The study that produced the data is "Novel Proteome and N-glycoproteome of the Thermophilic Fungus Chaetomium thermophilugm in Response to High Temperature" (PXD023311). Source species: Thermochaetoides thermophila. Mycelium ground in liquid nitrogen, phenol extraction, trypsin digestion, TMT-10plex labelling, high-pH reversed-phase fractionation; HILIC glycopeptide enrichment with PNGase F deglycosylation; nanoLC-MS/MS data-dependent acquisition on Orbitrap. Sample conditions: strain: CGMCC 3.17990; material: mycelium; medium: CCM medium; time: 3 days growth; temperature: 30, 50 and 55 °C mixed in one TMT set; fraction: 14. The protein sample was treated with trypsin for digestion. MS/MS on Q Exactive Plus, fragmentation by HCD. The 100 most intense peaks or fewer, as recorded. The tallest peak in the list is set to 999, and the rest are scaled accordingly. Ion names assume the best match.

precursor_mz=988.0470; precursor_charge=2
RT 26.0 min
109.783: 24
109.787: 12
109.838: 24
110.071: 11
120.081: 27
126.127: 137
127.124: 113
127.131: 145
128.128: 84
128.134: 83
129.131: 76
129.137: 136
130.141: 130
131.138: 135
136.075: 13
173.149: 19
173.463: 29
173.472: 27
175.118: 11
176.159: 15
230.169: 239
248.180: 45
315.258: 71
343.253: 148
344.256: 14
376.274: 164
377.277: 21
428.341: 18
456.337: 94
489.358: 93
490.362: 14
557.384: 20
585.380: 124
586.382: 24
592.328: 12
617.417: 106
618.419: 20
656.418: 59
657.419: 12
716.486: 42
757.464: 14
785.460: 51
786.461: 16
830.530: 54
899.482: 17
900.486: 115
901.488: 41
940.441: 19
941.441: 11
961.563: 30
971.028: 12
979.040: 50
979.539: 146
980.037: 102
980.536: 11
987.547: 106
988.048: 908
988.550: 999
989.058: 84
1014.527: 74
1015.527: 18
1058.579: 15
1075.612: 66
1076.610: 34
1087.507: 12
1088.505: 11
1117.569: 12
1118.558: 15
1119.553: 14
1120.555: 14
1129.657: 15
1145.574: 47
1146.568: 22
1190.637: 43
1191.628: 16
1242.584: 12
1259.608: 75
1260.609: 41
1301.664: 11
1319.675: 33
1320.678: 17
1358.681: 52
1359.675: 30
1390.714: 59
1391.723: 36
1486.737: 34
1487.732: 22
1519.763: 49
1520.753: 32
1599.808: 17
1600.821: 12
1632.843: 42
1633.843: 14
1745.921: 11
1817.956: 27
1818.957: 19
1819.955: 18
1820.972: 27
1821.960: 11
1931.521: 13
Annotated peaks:
376.274	y1 +K[+229.1629]
489.358	y2 +L
617.417	y3 +Q
716.486	y4 +V
830.530	y5 +N
961.563	y6 +M
1075.612	y7 +N
1190.637	y8 +D
1319.675	y9 +E
1390.714	y10 +A
1519.763	y11 +E
1632.843	y12 +I
343.253	b1 +[+229.1629]-L
456.337	b2 +I
585.380	b3 +E
656.418	b4 +A
785.460	b5 +E
900.486	b6 +D
1014.527	b7 +N
1145.574	b8 +M
1259.608	b9 +N
1358.681	b10 +V
1486.737	b11 +Q
1599.808	b12 +L
1058.579	y7-NH3
1301.664	y9-H2O
1242.584	b9-NH3
315.258	a1
428.341	a2
557.384	a3
757.464	a5
1117.569	a8
979.040	precursor-H2O 2+
979.539	precursor-NH3 2+
988.048	precursor 2+
230.169	intact tag
126.127	reporter
127.124	reporter
127.131	reporter
128.128	reporter
128.134	reporter
129.131	reporter
129.137	reporter
130.141	reporter
131.138	reporter
344.256	b1 M+1
377.277	y1 M+1
490.362	y2 M+1
586.382	b3 M+1
618.419	y3 M+1
657.419	b4 M+1
786.461	b5 M+1
901.488	b6 M+1
980.037	precursor-NH3 2+ M+1
980.536	precursor-NH3 2+ M+2
988.550	precursor 2+ M+1
989.058	precursor 2+ M+2
1015.527	b7 M+1
1076.610	y7 M+1
1146.568	b8 M+1
1260.609	b9 M+1
1320.678	y9 M+1
1359.675	b10 M+1
1391.723	y10 M+1
1487.732	b11 M+1
1600.821	b12 M+1
1633.843	y12 M+1
Proposed peptides:
  [+229.1629]-LIEAEDNMNVQLK[+229.1629] [very high]
Modifications: a TMT 6/10/11-plex tag on the N-terminus and a TMT 6/10/11-plex tag on K13 | Elemental formula: C80[13C]8H149N19[15N]2O27S | Explained intensity: 89% | Cleavages seen: 12 of 12 | Protein: Small nuclear ribonucleoprotein Sm D3 (CTHT_0065260, G0SG70) | Organism: Chaetomium thermophilum | Observed mass: 1974.079 Da | Order not fixed by the main ion series: none